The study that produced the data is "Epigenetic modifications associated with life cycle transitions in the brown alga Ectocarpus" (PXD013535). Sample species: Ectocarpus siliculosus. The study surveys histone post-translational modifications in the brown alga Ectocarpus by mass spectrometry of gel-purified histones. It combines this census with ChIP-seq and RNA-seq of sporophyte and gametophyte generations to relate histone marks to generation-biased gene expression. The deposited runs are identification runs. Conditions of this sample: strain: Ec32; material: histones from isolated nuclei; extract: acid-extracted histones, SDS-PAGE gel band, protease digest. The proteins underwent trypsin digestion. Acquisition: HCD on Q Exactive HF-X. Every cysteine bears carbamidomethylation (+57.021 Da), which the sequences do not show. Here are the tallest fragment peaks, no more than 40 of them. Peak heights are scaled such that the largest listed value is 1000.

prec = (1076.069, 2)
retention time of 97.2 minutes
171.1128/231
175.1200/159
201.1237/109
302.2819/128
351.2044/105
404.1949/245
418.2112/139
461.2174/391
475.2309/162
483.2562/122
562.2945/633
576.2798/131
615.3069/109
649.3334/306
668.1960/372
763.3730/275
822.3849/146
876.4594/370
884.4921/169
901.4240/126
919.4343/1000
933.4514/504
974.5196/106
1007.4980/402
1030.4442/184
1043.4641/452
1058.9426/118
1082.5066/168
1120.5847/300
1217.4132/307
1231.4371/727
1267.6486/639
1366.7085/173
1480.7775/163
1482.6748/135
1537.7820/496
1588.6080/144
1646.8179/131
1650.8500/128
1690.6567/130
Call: AVVGSSLGNVFLMLNSPNFGK
Certainty: very strong, 99%
Theoretical neutral mass: 2150.1194 Da; Intensity explained: 44%; Backbone bonds with an ion: 13 of 20; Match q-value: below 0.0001; From protein: Uncharacterized protein (Esi_0011_0194, D8LCS1); Organism: Ectocarpus siliculosus; Neutral mass: 2150.123 Da
Peak annotations:
171.1128/231 (b2)
175.1200/159 (?)
201.1237/109 (int. SL)
302.2819/128 (?)
351.2044/105 (y3)
404.1949/245 (?)
418.2112/139 (int. GNVF)
461.2174/391 (?)
475.2309/162 (?)
483.2562/122 (b6-H2O)
562.2945/633 (y5)
576.2798/131 (?)
615.3069/109 (?)
649.3334/306 (y6)
668.1960/372 (?)
763.3730/275 (y7)
822.3849/146 (?)
876.4594/370 (y8)
884.4921/169 (b10)
901.4240/126 (?)
919.4343/1000 (?)
933.4514/504 (?)
974.5196/106 (?)
1007.4980/402 (y9)
1030.4442/184 (?)
1043.4641/452 (?)
1058.9426/118 (?)
1082.5066/168 (?)
1120.5847/300 (y10)
1217.4132/307 (?)
1231.4371/727 (?)
1267.6486/639 (y11)
1366.7085/173 (y12)
1480.7775/163 (y13)
1482.6748/135 (?)
1537.7820/496 (y14)
1588.6080/144 (?)
1646.8179/131 (?)
1650.8500/128 (y15)
1690.6567/130 (?)